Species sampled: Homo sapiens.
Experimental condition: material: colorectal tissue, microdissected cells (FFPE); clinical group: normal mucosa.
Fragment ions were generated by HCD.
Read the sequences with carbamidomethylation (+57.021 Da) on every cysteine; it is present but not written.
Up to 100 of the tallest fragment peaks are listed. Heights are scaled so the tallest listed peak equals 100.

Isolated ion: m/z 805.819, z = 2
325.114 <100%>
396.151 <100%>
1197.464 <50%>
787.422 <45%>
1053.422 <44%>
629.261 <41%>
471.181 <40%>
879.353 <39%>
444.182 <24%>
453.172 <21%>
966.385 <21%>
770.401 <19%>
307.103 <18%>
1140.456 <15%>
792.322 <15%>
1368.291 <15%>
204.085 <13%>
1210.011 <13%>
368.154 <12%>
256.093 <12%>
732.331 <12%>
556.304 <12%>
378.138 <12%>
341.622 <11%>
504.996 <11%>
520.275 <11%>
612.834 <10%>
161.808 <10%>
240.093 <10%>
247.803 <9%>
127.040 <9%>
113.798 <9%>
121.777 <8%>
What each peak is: 325.114 (b4-H2O+); 396.151 (b5-H2O+); 1197.464 (y13+); 1053.422 (y11+); 629.261 (y7+); 471.181 (b6+); 879.353 (y9+); 444.182 (y5+); 453.172 (b6-H2O+); 966.385 (y10+); 1140.456 (y12+); 792.322 (y8+); 256.093 (b3+)
Peptide candidates:
- (pyro)-QGSSAGSSSSYGQHGSGS: 99%
Molecular formula: C62H91N21O30; Backbone bonds with an ion: 9 of 17; Protein match: Hornerin (HRNR, Q86YZ3); Residues: 507-524; Protein's organism: Homo sapiens; Order not fixed by the main ion series: Q1-S3, S4-A5, G12-Q13, H14-S18